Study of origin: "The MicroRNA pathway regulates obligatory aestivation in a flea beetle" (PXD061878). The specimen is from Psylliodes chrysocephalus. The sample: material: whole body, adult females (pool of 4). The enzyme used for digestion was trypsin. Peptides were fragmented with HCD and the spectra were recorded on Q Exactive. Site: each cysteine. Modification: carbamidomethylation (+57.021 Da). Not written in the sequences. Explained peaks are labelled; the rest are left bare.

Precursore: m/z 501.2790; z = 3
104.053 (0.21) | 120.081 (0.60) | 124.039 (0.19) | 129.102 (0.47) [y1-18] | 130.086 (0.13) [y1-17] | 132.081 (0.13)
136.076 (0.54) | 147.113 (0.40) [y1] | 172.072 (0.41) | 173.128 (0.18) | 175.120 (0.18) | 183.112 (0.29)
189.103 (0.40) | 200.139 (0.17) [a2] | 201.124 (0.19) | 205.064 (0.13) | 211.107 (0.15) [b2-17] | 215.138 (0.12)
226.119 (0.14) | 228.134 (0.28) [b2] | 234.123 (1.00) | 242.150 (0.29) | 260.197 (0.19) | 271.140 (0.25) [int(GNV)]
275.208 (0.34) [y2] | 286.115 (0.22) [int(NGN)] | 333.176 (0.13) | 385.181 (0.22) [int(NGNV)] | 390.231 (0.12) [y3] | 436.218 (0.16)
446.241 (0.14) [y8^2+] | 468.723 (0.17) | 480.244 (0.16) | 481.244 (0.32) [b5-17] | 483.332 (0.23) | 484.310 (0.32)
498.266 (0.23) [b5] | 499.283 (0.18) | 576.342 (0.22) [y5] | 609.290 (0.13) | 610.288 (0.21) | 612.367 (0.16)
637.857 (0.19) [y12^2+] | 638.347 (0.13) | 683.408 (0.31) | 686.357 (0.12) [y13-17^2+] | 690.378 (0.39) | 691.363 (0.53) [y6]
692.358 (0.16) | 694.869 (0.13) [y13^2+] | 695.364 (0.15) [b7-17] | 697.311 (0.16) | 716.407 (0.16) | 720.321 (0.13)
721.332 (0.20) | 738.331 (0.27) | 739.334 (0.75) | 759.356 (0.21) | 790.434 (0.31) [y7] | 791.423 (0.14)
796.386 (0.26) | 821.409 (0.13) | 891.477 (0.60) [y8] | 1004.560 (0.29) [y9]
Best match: LNGNVLTVDSVDKK (99%)
Formula: C64H112N18O23; Monoisotopic mass: 1500.8148 Da; Species: Psylliodes chrysocephalus; Observed mass: 1500.815 Da